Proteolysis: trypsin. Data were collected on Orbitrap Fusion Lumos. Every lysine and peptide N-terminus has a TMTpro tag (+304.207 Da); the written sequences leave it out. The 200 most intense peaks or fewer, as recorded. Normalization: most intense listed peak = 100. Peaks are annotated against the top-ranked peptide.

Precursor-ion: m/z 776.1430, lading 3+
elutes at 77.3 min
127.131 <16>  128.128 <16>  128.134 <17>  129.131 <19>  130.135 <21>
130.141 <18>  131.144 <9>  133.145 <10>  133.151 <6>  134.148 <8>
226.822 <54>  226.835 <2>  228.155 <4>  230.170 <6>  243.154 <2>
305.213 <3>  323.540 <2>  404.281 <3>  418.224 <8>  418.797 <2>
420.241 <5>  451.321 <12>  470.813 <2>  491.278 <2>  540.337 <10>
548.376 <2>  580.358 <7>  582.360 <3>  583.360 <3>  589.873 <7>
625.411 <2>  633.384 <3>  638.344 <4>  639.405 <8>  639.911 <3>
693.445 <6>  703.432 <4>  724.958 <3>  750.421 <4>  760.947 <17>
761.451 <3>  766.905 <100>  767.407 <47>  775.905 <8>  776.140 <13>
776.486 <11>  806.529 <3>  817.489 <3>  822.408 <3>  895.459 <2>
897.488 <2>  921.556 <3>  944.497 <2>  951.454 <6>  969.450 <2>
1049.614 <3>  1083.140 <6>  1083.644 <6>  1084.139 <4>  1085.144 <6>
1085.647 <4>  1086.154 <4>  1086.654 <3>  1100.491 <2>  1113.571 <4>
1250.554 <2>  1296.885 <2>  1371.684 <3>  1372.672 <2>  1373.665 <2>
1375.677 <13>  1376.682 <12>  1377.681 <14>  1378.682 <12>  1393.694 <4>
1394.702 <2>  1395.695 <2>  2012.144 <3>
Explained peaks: 451.321: y1 +K; 580.358: y2 +Q(deam); 693.445: y3 +I; 806.529: y4 +L; 921.556: y5 +D; 1049.614: y6 +Q; 404.281: b1 +V; 418.797: b2++ +K; 540.337: b4++ +QD; 589.873: b5++ +V; 639.405: b6++ +V; 703.432: b7++ +Q; 760.947: b8++ +D; 817.489: b9++ +L; 776.140: p+++; 305.213: whole tag; 127.131: reporter ion; 128.128: reporter ion; 128.134: reporter ion; 129.131: reporter ion; 130.135: reporter ion; 130.141: reporter ion; 131.144: reporter ion; 133.145: reporter ion; 133.151: reporter ion; 134.148: reporter ion; 639.911: b6++ M+1; 761.451: b8++ M+1
Best candidate: VKQDVVQDLIQ(deam)K 99%
PTMs: deamidation on Q11
Calculated monoisotopic mass: 2325.4089 Da
Matched intensity: 39%
Bonds covered: 10 of 11
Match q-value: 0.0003
Order not fixed by the main ion series: Q3-D4